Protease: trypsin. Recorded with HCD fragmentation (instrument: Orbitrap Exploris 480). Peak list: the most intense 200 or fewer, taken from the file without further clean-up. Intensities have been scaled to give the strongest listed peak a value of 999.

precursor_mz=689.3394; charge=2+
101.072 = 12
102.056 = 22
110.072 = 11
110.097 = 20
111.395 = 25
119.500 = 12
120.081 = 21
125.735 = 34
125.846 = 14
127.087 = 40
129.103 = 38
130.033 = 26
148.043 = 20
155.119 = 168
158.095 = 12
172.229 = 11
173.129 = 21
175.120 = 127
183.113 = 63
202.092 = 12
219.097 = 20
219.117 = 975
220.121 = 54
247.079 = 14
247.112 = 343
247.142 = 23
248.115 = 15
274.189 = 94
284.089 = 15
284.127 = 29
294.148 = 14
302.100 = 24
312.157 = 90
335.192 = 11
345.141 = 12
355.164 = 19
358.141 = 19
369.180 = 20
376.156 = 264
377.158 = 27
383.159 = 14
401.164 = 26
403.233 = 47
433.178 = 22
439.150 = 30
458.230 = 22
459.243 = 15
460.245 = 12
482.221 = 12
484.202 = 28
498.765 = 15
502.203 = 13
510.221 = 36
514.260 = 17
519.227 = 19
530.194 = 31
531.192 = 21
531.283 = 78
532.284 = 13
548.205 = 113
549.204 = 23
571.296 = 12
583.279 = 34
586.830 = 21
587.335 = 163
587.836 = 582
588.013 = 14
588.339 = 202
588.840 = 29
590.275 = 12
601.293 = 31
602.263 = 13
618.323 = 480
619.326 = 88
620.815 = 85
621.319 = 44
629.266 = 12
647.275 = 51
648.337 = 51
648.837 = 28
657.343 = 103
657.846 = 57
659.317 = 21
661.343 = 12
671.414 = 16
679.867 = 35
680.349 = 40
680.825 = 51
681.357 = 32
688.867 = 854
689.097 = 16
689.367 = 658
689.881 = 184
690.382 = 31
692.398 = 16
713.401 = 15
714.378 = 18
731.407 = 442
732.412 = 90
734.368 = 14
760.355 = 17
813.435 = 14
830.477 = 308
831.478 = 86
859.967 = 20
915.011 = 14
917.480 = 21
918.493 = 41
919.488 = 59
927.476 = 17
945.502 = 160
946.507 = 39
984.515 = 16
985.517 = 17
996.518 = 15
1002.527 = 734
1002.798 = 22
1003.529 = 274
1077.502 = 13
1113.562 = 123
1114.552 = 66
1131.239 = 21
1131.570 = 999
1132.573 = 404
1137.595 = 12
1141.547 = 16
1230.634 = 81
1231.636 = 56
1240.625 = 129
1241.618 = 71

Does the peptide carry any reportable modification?
Yes. On the peptide: oxidation on M1.

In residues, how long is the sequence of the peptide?
It contains 12 residues.

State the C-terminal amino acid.
Arginine, i.e. R.

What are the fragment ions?
101.07 (Q immonium); 102.06 (E immonium); 158.10 (y1-NH3); 175.12 (y1); 183.11 (b2-CH4SO); 219.12 (a2); 220.12 (a2 13C); 247.11 (b2); 248.12 (b2 13C); 274.19 (y2); 284.09 (EGD-H2O internal); 302.10 (EGD internal); 312.16 (b3-CH4SO); 345.14 (SQE internal); 358.14 (b3-H2O); 369.18 (b4-CH4SO); 376.16 (b3); 377.16 (b3 13C); 403.23 (y3); 433.18 (b4); 458.23 (ISQE internal); 514.26 (y4-NH3); 530.19 (b5-H2O); 548.21 (b5); 549.20 (b5 13C); 583.28 (b6-CH4SO); 601.29 (y5-NH3); 618.32 (y5); 619.33 (y5 13C); 629.27 (b6-H2O); 647.28 (b6); 657.34 (prec-CH4SO^2+); 657.85 (prec-CH4SO^2+ 13C); 680.83 (prec-NH3^2+); 713.40 (y6-H2O); 714.38 (y6-NH3); 731.41 (y6); 732.41 (y6 13C); 760.36 (b7); 830.48 (y7); 831.48 (y7 13C); 945.50 (y8); 946.51 (y8 13C); 984.52 (y9-H2O); 985.52 (y9-H2O 13C); 1002.53 (y9); 1003.53 (y9 13C); 1113.56 (y10-H2O); 1131.57 (y10); 1132.57 (y10 13C); 1230.63 (y11); 1231.64 (y11 13C)

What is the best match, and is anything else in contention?
M[+15.9949]VEGDVISQEVR - high, 99%

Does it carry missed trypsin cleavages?
Missed cleavages: none.

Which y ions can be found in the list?
y1, y2, y3, y5, y6, y7, y8, y9, y10 and y11.